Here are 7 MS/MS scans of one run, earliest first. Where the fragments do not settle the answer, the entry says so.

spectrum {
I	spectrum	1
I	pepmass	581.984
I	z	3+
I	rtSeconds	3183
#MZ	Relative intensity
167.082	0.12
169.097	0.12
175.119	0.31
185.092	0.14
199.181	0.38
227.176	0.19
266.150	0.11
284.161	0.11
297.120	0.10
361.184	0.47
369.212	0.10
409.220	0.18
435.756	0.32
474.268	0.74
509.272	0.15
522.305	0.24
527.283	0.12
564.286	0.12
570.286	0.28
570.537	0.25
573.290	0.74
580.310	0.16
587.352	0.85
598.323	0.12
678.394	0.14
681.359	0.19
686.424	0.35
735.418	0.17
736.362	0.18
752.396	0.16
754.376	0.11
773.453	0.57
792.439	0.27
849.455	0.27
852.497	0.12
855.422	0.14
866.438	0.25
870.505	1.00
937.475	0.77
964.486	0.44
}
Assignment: APVTASASSTPSVIIGER as its M+1 isotope - 0.99
Modifications: none; Matched intensity: 59%; Bonds covered: 11 of 17
Interpreted peaks:
- y8+, 870.51
- y5+, 587.35
- y4+, 474.27
- y7+, 773.45
- y3+, 361.18
- II-CO internal, 199.18
- y6+, 686.42
- y8++, 435.76
- y1+, 175.12
- II internal, 227.18
- b7-H2O+, 580.31
- b6-H2O+, 509.27
- b10-H2O+, 855.42
- PS internal, 185.09
- y8-H2O+, 852.50
- b2+, 169.10
- PS-H2O internal, 167.08
- b7+, 598.32
- b6+, 527.28
- PSV-H2O internal, 266.15
- b9-H2O+, 754.38
- PSV internal, 284.16
- b4+, 369.21

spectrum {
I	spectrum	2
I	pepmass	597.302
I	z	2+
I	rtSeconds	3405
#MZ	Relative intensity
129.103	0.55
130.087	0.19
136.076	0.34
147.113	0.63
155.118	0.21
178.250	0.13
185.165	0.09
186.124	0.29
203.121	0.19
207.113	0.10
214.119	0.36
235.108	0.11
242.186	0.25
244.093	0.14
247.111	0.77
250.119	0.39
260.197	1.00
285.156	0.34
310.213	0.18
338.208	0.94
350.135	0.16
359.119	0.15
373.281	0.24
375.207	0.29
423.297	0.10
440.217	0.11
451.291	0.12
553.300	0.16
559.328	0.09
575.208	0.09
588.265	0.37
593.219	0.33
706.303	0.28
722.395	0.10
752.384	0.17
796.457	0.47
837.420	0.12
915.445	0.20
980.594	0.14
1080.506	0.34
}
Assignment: IDGADYAIKPM - 0.90
Modifications: none; Matched intensity: 25%; Bonds covered: 7 of 10
Interpreted peaks:
- y2+, 247.11
- y10+, 1080.51
- imm(Y), 136.08
- y3+, 375.21
- b7+, 706.30
- ADY internal, 350.14
- DGAD internal, 359.12
- DGA internal, 244.09
- y7+, 837.42
- y6+, 722.40
- y5+, 559.33

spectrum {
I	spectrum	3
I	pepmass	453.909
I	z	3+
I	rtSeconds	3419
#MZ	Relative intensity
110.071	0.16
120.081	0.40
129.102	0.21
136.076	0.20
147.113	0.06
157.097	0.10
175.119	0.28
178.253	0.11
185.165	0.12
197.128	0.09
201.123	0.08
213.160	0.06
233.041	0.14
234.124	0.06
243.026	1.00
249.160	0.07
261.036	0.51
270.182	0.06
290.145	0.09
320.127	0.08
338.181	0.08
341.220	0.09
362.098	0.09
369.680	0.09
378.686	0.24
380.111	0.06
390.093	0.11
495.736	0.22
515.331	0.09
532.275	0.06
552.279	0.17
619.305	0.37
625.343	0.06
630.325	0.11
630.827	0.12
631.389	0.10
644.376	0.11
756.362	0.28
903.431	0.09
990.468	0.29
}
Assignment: VGVISFHSLEDR as its M+1 isotope - 0.99
Modifications: none; Matched intensity: 55%; Bonds covered: 10 of 11
Interpreted peaks:
- imm(F), 120.08
- y5+, 619.31
- y8+, 990.47
- y6+, 756.36
- y1+, 175.12
- y6++, 378.69
- y8++, 495.74
- a2+, 129.10
- y9++, 552.28
- imm(H), 110.07
- y11++ 13C, 630.83
- VI-CO internal, 185.17
- y11++, 630.33
- b2+, 157.10
- y6-H2O++, 369.68
- y7+, 903.43
- y2+, 290.15
- IS internal, 201.12
- HSL internal, 338.18
- y4+, 532.28
- VI internal, 213.16
- GVI internal, 270.18

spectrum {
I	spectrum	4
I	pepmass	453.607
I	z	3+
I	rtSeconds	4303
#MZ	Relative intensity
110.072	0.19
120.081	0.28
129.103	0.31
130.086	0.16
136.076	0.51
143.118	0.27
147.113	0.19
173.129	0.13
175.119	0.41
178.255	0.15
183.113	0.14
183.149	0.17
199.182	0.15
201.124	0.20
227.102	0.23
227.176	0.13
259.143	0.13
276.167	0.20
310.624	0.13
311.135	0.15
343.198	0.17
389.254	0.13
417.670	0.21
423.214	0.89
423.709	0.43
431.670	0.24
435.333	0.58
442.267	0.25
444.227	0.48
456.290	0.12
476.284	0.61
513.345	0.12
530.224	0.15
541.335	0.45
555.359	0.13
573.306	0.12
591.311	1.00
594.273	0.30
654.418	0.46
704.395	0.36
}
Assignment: KDVVVLLDSITR as its M+1 isotope - 0.99
Modifications: none; Matched intensity: 40%; Bonds covered: 9 of 11
Interpreted peaks:
- y5+, 591.31
- y4+, 476.28
- b6+, 654.42
- b5+, 541.34
- y1+, 175.12
- y6+, 704.40
- b4+, 442.27
- b2-NH3+, 227.10
- y2+, 276.17
- b3+, 343.20
- y3+, 389.25
- y2-NH3+, 259.14
- y5-H2O+, 573.31

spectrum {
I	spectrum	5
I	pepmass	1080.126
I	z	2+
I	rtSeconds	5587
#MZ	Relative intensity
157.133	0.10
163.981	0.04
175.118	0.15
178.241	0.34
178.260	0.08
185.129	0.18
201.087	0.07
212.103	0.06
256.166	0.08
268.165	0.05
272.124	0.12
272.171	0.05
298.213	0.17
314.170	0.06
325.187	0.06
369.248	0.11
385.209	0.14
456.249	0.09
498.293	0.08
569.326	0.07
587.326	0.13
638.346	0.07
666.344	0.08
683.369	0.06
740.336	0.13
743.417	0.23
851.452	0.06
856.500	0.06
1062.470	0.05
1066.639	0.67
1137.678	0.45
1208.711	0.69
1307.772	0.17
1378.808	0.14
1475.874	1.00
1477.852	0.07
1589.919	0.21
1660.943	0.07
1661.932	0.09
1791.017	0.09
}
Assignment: AILAEANPAVAAPLIGVGGANLR as its M+1 isotope - 0.99
Modifications: none; Matched intensity: 84%; Bonds covered: 15 of 22
Interpreted peaks:
- y16+, 1475.87
- y13+, 1208.71
- y11+, 1066.64
- y12+, 1137.68
- y8+, 743.42
- y17+, 1589.92
- b2+, 185.13
- b3+, 298.21
- y14+, 1307.77
- y1+, 175.12
- y15+, 1378.81
- LAEA internal, 385.21
- y6+, 587.33
- AEA internal, 272.12
- b4+, 369.25
- a2+, 157.13
- y4-NH3+, 456.25
- y18+ 13C, 1661.93
- b7-NH3+, 666.34
- b5+, 498.29
- y18+, 1660.94
- b6+, 569.33
- AE internal, 201.09
- NP internal, 212.10
- b9+, 851.45
- LAE internal, 314.17
- b7+, 683.37
- y9+, 856.50
- PAV internal, 268.17

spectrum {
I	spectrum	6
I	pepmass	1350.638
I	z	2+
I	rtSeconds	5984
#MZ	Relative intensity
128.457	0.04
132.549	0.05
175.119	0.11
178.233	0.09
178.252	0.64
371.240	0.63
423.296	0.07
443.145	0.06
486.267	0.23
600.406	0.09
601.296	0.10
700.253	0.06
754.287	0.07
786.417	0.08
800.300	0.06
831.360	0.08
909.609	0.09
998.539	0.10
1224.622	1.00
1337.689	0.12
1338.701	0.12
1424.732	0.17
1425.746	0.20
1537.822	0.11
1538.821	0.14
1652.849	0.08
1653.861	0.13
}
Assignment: EDSEAGETDLDLSIPENVAIDDPVR as its M+1 isotope - 0.90
Modifications: none; Matched intensity: 63%; Bonds covered: 8 of 24
Interpreted peaks:
- y11+, 1224.62
- y3+, 371.24
- y4+, 486.27
- y13+ 13C, 1425.75
- y13+, 1424.73
- y14+ 13C, 1538.82
- y15+ 13C, 1653.86
- y1+, 175.12
- y14+, 1537.82
- y5+, 601.30
- y15+, 1652.85
- b4-H2O+, 443.15

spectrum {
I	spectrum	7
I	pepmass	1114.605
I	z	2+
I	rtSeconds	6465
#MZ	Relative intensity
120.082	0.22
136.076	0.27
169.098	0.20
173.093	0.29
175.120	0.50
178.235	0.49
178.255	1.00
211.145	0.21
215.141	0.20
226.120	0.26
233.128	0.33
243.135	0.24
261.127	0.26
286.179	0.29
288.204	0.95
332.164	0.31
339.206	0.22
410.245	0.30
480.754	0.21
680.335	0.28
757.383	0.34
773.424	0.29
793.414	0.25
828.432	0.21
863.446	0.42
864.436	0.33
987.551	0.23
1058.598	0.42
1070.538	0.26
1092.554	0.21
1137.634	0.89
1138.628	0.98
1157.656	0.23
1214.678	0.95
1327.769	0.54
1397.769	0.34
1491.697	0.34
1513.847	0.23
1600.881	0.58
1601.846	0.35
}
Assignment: TALAN[Deamidated]GVSWLGVATLGEALDLR - 0.75; alternatively TALANGVSWLGVATLGEALDLR as its M+1 isotope - 0.10
The 1 Da shift has two readings: isotope or deamidation.
Interpreted peaks, assuming the first:
- y2+, 288.20
- y12+, 1214.68
- y15+, 1600.88
- y13+, 1327.77
- y1+, 175.12
- y10+, 1058.60
- b2+, 173.09
- y7+, 773.42
- b3+, 286.18
- y9+, 987.55
- y14+, 1513.85
- y11+, 1157.66
- b4-H2O+, 339.21

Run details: The sample was taken from Moorella thermoacetica ATCC 39073. Conditions of this sample: strain: ATCC 39073. Proteins were subjected to digestion with trypsin. Tandem mass spectra were obtained on Orbitrap Fusion Lumos by means of HCD fragmentation.